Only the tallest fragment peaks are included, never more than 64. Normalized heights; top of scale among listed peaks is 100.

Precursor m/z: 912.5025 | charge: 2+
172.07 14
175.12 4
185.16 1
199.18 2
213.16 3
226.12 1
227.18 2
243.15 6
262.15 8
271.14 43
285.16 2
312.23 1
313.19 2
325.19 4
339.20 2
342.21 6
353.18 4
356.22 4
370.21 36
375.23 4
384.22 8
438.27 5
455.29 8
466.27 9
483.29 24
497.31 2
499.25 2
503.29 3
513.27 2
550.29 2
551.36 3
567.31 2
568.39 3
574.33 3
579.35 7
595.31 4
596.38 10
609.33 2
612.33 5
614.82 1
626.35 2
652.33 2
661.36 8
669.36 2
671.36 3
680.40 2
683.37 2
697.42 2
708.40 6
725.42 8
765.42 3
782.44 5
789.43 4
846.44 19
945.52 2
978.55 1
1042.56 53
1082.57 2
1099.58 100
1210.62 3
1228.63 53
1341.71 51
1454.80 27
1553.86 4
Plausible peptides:
1) GNVVILEGPVGQSAQISR, probability 99%
Molecular formula: C78H134N24O26 | Calculated monoisotopic mass: 1822.9901 Da | Precursor mass error: +0.2 ppm | Matched intensity: 89% | Bonds covered: 15 of 17 | Residues the ladder does not order: G1-N2, G11-Q12
Assigned peaks:
* 175.12 = y1 +R
* 262.15 = y2 +S
* 375.23 = y3 +I
* 503.29 = y4 +Q
* 574.33 = y5 +A
* 661.36 = y6 +S
* 846.44 = y8 +GQ
* 945.52 = y9 +V
* 1042.56 = y10 +P
* 1099.58 = y11 +G
* 550.29 = y11++
* 1228.63 = y12 +E
* 614.82 = y12++
* 1341.71 = y13 +L
* 671.36 = y13++
* 1454.80 = y14 +I
* 1553.86 = y15 +V
* 172.07 = b2 +GN
* 271.14 = b3 +V
* 370.21 = b4 +V
* 483.29 = b5 +I
* 596.38 = b6 +L
* 725.42 = b7 +E
* 782.44 = b8 +G
* 978.55 = b10 +PV
* 513.27 = y10-NH3++
* 1210.62 = y12-H2O
* 353.18 = b4-NH3
* 466.27 = b5-NH3
* 579.35 = b6-NH3
* 708.40 = b7-NH3
* 765.42 = b8-NH3
* 243.15 = a3
* 342.21 = a4
* 455.29 = a5
* 697.42 = a7
* 185.16 = VI-CO internal
* 199.18 = IL-CO internal
* 213.16 = VI internal
* 227.18 = IL internal
* 285.16 = VGQ internal
* 312.23 = VVI internal
* 313.19 = NVV internal

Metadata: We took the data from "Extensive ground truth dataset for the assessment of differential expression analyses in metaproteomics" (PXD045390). Proteins were cut into peptides with trypsin. Note that the data were acquired on Orbitrap Exploris 480 with HCD fragmentation.